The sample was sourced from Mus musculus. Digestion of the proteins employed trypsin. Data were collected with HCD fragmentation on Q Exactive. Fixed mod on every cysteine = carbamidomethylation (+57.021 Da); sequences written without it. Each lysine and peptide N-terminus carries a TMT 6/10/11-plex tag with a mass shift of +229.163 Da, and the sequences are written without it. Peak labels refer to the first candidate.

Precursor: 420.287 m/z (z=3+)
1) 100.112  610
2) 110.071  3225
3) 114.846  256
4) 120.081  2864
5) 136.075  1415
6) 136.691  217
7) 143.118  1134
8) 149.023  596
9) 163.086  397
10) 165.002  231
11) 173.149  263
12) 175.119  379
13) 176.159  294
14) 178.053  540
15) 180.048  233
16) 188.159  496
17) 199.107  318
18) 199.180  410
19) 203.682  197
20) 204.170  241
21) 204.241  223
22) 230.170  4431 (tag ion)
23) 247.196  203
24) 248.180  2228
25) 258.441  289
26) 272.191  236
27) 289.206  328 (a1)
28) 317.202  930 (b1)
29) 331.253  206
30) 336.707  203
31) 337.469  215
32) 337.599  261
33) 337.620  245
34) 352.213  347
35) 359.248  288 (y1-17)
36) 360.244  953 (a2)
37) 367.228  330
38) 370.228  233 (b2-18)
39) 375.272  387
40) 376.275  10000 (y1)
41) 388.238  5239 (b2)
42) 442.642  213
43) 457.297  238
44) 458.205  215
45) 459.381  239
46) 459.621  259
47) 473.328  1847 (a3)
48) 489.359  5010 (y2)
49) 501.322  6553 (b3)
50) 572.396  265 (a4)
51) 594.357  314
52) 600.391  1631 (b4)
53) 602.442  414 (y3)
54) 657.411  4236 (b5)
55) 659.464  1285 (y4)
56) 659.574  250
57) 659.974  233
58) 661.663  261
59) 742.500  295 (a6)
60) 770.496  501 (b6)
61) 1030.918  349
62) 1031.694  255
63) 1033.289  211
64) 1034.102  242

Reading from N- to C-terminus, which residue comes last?
K, lysine.

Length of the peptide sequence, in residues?
Length: 8 residues.

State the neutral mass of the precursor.
The expression (m/z − 1.00728) × 3 evaluates to 1257.839 Da.

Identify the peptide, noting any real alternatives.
{"SAIVGLIK": "99%"}

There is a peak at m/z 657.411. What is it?
At m/z 657.411: b5, corresponding to the first 5 residues (SAIVG), charge 1+.

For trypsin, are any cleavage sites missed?
No.